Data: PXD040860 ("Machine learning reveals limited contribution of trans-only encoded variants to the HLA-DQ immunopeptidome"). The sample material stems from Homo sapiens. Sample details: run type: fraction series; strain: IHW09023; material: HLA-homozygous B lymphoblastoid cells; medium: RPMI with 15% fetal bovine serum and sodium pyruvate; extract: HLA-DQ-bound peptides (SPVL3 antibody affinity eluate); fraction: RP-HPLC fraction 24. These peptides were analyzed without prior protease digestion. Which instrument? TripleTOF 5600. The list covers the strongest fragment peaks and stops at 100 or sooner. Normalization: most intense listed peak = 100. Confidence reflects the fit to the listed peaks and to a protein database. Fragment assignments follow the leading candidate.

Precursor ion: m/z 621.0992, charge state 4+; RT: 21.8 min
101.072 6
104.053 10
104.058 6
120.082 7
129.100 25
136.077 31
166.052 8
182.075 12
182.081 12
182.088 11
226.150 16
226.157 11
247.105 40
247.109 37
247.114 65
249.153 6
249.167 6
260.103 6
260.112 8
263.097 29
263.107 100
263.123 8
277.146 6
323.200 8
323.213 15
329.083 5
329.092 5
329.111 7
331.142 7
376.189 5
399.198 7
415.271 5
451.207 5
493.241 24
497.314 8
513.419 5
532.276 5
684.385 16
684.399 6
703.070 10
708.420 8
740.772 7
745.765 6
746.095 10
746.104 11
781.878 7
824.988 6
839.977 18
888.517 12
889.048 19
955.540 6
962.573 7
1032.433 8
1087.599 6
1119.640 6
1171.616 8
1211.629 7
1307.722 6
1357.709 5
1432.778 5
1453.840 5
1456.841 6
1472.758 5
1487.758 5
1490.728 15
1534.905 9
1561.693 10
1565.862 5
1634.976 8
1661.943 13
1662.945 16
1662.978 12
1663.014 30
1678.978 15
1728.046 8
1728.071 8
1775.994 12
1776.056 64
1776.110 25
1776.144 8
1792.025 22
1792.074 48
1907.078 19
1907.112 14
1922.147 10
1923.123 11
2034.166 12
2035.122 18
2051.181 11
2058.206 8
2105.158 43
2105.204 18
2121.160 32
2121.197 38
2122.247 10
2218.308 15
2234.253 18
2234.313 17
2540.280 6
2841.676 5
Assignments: 2105.158 b19-NH3; 247.109 y2; 1792.025 b16; 839.977 b15 2+; 1662.945 b15-NH3 isotope; 684.385 b12 2+; 1678.978 b15; 2218.308 b20-NH3; 323.213 b3; 1661.943 b15-NH3; 2034.166 b18-NH3; 2051.181 b18; 226.157 b2; 1923.123 b17; 746.104 b20 3+ isotope; 2122.247 b19; 104.053 imm(M); 746.095 b20 3+ isotope; 1728.046 b16-CH4SO; 2058.206 b19-CH4SO; 497.314 b9 2+; 101.072 imm(Q); 745.765 b20 3+; 1119.640 y20-H2O 2+; 1565.862 b14
Candidate: KPPKPVSKMRM(+15.99)ATPLLMQALPM
Certainty: 0.45
Next best: KPPKPVSKM(+15.99)RMATPLLMQALPM [0.30]; KPPKPVSKMRMATPLLMQALPM(+15.99) [0.20]; KPPKPVSKMRMATPLLM(+15.99)QALPM [0.05]
From protein: HLA class II histocompatibility antigen gamma chain (CD74, P04233) | Position in protein: 99-120 | Protein's organism: Homo sapiens | Observed mass: 2480.368 Da